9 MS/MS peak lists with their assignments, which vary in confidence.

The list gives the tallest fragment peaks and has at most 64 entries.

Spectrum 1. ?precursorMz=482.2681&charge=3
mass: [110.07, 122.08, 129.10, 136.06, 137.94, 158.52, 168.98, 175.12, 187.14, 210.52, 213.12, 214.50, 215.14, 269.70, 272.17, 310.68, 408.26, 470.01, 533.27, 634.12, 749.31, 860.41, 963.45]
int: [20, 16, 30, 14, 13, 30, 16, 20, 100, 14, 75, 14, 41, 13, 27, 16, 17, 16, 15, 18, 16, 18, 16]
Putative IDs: unassigned
Observed mass: 1443.782 Da

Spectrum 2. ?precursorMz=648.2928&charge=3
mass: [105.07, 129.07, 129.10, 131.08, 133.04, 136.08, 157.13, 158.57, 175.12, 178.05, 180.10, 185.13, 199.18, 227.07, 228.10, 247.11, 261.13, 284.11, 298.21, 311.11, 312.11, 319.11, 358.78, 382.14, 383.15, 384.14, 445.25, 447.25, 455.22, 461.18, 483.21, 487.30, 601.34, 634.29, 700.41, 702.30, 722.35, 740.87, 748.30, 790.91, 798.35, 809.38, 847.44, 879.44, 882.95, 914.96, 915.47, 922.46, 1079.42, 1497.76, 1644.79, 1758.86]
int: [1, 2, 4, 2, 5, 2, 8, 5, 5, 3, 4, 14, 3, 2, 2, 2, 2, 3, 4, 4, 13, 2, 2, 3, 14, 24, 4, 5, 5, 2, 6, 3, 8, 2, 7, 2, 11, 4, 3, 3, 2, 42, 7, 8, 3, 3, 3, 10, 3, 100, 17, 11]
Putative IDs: unknown
Observed mass: 1941.857 Da

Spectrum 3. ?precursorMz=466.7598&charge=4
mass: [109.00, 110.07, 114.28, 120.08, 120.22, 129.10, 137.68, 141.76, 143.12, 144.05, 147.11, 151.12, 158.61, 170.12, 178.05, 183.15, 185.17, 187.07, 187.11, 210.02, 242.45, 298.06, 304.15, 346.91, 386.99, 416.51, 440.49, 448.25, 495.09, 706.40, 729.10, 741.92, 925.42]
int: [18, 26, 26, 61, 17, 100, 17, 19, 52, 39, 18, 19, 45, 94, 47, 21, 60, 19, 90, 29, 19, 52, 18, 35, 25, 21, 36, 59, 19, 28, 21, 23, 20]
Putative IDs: unknown
Observed mass: 1863.010 Da

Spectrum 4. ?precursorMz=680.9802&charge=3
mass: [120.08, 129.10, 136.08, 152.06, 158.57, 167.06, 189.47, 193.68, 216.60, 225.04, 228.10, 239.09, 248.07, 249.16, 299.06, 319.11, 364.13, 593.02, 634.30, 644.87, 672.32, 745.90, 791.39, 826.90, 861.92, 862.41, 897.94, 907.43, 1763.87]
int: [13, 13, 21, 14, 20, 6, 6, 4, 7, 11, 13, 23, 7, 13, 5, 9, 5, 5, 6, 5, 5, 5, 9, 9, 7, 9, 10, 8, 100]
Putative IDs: no confident match
Observed mass: 2039.919 Da

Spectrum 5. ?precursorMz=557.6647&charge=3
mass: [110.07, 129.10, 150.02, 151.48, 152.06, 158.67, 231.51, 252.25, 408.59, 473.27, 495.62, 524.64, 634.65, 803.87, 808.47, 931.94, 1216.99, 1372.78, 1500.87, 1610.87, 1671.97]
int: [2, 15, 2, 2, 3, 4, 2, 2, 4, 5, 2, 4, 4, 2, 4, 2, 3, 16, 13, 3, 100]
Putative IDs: no peptide assigned
Observed mass: 1669.972 Da

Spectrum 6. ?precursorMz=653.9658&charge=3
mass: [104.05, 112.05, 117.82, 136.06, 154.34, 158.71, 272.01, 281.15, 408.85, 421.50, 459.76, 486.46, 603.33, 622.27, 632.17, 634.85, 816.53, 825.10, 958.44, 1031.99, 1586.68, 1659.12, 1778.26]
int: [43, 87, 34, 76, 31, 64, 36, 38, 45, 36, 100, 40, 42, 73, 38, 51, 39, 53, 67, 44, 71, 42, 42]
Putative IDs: none found
Observed mass: 1958.876 Da

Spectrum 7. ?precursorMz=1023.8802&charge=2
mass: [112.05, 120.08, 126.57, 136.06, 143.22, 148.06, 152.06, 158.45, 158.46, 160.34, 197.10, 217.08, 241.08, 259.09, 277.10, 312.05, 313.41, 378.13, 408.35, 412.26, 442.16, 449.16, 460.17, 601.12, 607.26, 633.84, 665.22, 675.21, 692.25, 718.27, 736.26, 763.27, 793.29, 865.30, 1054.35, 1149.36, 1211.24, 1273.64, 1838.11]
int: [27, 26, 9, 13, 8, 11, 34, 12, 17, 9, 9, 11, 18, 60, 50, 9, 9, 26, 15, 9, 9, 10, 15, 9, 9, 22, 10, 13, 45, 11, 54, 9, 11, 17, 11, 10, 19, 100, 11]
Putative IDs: unassigned
Observed mass: 2045.746 Da

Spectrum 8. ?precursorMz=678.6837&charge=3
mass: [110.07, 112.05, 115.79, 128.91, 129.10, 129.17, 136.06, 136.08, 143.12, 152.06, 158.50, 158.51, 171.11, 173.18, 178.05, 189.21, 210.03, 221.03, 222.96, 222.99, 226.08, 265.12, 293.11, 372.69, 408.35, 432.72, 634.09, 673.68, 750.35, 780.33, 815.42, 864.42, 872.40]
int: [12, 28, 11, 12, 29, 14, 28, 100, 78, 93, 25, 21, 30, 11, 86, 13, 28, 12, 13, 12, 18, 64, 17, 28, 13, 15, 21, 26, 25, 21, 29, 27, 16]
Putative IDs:
* AVEEARAVTDKPSLLM(+15.99)C(+57.02)K - tentative
Observed mass: 2033.029 Da
Assignments: y7 at 864.42; y7(2+) at 432.72; b2 at 171.11; y1-H2O at 129.10; y6-NH3 at 750.35; a2 at 143.12

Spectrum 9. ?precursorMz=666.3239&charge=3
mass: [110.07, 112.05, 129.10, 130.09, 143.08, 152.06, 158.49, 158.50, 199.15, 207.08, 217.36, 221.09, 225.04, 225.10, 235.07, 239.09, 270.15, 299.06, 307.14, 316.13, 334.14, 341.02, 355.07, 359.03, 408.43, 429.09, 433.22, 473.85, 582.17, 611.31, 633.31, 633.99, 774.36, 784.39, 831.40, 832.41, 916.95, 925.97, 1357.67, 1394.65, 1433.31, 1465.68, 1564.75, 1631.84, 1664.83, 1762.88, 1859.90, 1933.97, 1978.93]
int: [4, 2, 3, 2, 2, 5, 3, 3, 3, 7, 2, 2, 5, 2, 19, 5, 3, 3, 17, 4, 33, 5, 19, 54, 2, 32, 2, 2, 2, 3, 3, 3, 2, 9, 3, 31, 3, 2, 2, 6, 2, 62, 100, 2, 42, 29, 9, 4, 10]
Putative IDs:
* M(+15.99)SVVVAENTEHHQLVC(+57.02)K - fairly confident
Mods: oxidation on M1 and carbamidomethylation on C16
Observed mass: 1995.950 Da
Assignments: y2 at 307.14; y10(2+) at 633.31; y11 at 1394.65; y12 at 1465.68; y13 at 1564.75; y14(2+) at 832.41; y15 at 1762.88; b2 at 235.07; b3 at 334.14; y1-H2O at 129.10; y1-NH3 at 130.09; y16-NH3(2+) at 916.95; b3-CH4SO at 270.15; b3-H2O at 316.13; a2 at 207.08; internal VV at 199.15; immonium H at 110.07

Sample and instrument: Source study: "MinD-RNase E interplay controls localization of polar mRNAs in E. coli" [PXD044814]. The biological material was derived from Escherichia coli. The study asks which proteins localize E. coli mRNAs to the cell poles. Polar transcripts tagged with MS2 binding sites, or an untagged binding-site control, were expressed in a minicell-producing strain. Proteins bound to MS2-GFP were pulled down from purified minicells with anti-GFP and identified by LC-MS/MS. Digestion enzyme: trypsin. Recorded on Q Exactive Plus. Processing: isotope clusters collapsed and converted to charge 1; other peaks left as measured.